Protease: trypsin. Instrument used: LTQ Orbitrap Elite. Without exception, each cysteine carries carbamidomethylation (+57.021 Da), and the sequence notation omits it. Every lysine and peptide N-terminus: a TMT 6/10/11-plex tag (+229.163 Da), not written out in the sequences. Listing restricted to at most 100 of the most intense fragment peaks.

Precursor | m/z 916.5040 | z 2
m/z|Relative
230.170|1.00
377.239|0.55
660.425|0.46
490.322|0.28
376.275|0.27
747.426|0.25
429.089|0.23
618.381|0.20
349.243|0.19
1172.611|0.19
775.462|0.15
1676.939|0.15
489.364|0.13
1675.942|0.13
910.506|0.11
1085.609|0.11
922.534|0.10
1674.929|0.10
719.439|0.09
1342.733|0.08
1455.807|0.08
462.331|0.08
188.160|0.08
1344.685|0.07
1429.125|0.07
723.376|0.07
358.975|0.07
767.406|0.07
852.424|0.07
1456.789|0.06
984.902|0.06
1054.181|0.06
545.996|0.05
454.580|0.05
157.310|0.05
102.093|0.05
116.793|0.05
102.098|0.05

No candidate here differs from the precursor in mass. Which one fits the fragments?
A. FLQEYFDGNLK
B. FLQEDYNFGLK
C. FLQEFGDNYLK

Answer: A

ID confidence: 99%
Assigned peaks: 230.170 tag ion, 349.243 a1+, 376.275 y1+, 377.239 b1+, 462.331 a2+, 489.364 y2+, 490.322 b2+, 618.381 b3+, 660.425 y4+, 747.426 b4+, 775.462 y5+, 922.534 y6+